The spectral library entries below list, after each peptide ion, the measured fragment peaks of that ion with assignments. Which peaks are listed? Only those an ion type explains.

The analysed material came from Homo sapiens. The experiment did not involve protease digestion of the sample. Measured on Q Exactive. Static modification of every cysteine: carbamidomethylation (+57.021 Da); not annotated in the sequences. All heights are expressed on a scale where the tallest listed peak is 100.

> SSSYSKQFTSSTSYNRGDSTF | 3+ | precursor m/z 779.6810
120.0814/100[F immonium]  136.0765/28[Y immonium]  147.0766/34[a(2)]  157.0617/9[b(2)-18]  161.0931/8[internal TS-28]  166.0872/73[y(1)]  171.0770/13[internal TS-18]  175.0714/24[b(2)]
189.0874/19[internal TS]  216.1347/13[internal SK]  244.0943/27[b(3)-18]  251.1027/8[internal SY]  267.1346/14[y(2)]  507.2549/7[internal YSKQ]  750.3422/10[b(7)-18]  768.3528/17[b(7)]
796.3620/37[y(7)]  915.4221/20[b(8)]  959.4288/61[y(8)]  1016.4724/15[b(9)]  1028.4407/13[y(9)-18]  1046.4640/87[y(9)]  1147.5015/25[y(10)]  1234.5375/17[y(11)]
1321.5908/14[y(12)]  1983.8680/45[b(18)]  2153.9412/50[b(20)-18]
Certainty: 0.99